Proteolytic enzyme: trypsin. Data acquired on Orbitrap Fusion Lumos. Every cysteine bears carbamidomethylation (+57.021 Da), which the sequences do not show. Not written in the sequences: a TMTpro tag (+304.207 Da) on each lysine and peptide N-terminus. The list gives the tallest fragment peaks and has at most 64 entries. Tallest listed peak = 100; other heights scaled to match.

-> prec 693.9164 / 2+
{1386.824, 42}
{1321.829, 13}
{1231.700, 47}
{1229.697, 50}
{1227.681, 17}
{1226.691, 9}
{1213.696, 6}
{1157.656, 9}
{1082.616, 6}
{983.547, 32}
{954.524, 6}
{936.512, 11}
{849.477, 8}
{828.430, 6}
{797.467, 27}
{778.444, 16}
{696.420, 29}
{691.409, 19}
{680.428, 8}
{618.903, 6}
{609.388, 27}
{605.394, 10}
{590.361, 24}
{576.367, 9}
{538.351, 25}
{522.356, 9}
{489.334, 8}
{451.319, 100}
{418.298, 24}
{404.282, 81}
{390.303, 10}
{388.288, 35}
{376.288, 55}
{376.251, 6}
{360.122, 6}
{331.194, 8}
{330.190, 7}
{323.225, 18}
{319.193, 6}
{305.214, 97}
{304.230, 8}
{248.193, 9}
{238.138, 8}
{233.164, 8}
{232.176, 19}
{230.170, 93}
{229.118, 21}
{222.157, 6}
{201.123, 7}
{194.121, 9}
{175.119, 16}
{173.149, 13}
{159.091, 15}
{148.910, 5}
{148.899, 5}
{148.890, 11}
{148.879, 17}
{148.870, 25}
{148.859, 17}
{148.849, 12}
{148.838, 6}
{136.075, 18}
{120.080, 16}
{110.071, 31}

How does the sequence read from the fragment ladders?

At charge 2+, a precursor m/z of 693.9164 gives a neutral mass of 1385.818 Da.

From a start of water plus a proton (19.018), the y ions read from the C-terminal end:
y1 451.319: +432.301 = K(+304.21)
y2 538.351: +87.032 = S
y3 609.388: +71.037 = A
y4 696.420: +87.032 = S
y5 797.467: +101.047 = T
y6 983.547: +186.080 = W
Last y ion to whole peptide (MH+): 403.28 = V with the terminal +304.21

b series read N-terminus first; origin at a proton (1.007):
b1 404.282: +403.275 = V with the terminal +304.21
b2 590.361: +186.079 = W
b3 691.409: +101.048 = T
b4 778.444: +87.035 = S
b5 849.477: +71.033 = A
b6 936.512: +87.035 = S
Remainder from the last b ion to MH+ minus water: 432.30 = K(+304.21)

Match = VWTSASK, mass (calc.) = 1385.816 Da.

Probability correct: 99%
Fragment matches:
- 451.319: y1 +K
- 538.351: y2 +S
- 609.388: y3 +A
- 696.420: y4 +S
- 797.467: y5 +T
- 983.547: y6 +W
- 404.282: b1 +V
- 590.361: b2 +W
- 691.409: b3 +T
- 778.444: b4 +S
- 849.477: b5 +A
- 936.512: b6 +S
- 376.288: a1
- 1386.824: precursor
- 159.091: imm W
- 305.214: intact tag